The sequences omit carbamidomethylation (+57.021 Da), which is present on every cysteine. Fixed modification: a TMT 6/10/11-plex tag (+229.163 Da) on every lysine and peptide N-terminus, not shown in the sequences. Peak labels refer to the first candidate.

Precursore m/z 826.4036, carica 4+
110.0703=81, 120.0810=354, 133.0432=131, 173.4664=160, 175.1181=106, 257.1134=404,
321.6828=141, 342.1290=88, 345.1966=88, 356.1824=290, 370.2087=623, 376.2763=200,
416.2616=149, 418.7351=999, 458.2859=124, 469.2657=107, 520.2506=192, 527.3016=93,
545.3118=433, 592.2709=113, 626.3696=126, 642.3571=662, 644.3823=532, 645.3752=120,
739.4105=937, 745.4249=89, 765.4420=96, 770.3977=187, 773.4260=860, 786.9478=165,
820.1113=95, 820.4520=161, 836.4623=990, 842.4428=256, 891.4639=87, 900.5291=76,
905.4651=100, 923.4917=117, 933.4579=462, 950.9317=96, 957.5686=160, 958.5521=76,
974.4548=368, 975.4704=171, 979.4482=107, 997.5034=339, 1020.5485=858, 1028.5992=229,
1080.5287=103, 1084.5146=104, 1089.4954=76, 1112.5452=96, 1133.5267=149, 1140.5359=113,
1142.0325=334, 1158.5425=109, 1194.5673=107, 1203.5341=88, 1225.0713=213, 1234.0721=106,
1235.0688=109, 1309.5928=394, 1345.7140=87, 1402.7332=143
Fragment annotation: 175.1181 = y1, 416.2616 = y4, 642.3571 = y6, 321.6828 = y6++, 739.4105 = y7, 370.2087 = y7++, 836.4623 = y8, 418.7351 = y8++, 923.4917 = y9, 1020.5485 = y10, 1345.7140 = y13, 1402.7332 = y14, 770.3977 = y15++, 891.4639 = y17++, 997.5034 = y19++, 345.1966 = b1, 458.2859 = b2, 545.3118 = b3, 644.3823 = b4, 773.4260 = b5, 933.4579 = b6, 1080.5287 = b7, 1194.5673 = b8, 1309.5928 = b9, 950.9317 = b14++, 979.4482 = b15++, 1084.5146 = b17++, 1142.0325 = b18++, 1234.0721 = b20++, 527.3016 = b3-H2O, 626.3696 = b4-H2O, 1225.0713 = b20-H2O++, 745.4249 = a5, 905.4651 = a6, 342.1290 = PDE internal, 592.2709 = PDEIH internal, 110.0703 = imm(H), 120.0810 = imm(F), 133.0432 = imm(C(cam))
Leading candidate: DLSVECFNDPDEIHGPLDPSPPPEGALR
Conf.: 0.99
Molecular formula: C141[13C]4H221N36[15N]O49S; Precursor error: +2.7 ppm; Source protein: SRCR domain-containing protein (CHLRE_02g099350v5, A0A2K3E279); Residues: 496-523; Taxon: Chlamydomonas reinhardtii

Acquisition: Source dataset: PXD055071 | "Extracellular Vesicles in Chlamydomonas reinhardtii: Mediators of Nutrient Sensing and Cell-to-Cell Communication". Sample species: Chlamydomonas reinhardtii. Recorded for this sample: material: extracellular vesicles from culture medium. The proteins underwent trypsin digestion. The peptide ions were fragmented by HCD; the mass spectrometer was Orbitrap Fusion.